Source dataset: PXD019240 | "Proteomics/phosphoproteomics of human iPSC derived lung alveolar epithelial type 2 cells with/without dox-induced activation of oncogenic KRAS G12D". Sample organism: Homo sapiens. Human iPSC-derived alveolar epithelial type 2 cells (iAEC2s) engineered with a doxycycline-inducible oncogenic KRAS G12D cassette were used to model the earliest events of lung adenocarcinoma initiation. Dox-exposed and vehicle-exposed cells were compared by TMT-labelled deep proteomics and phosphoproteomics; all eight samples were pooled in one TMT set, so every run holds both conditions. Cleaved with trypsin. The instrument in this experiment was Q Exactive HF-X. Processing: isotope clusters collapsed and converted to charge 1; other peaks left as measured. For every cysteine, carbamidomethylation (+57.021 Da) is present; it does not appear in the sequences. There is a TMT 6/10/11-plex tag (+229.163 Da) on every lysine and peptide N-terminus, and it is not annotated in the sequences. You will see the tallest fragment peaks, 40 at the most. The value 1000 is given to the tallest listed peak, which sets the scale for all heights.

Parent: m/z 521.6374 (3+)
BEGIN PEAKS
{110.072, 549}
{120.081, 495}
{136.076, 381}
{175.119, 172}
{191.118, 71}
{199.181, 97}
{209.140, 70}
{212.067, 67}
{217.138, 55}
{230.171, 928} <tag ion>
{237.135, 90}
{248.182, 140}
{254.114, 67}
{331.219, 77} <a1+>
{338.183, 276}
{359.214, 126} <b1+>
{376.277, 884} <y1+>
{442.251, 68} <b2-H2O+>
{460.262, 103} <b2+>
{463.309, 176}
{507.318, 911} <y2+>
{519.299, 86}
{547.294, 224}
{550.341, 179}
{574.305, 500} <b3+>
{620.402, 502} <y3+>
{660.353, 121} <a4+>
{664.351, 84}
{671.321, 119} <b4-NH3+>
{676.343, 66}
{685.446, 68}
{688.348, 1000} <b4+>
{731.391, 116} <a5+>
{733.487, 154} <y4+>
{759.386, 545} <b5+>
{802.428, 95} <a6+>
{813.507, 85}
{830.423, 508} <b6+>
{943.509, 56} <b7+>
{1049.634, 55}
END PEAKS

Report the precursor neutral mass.
1561.890 Da = 3 × (m/z − 1.00728).

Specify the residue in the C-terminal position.
Lysine, K.

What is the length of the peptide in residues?
The peptide has 10 residues.

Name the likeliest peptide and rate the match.
ETNNAAIIMK [0.99]

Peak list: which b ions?
b1, b2, b3, b4, b5, b6 and b7.

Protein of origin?
Glia maturation factor beta (GMFB, P60983), residues 26 to 35.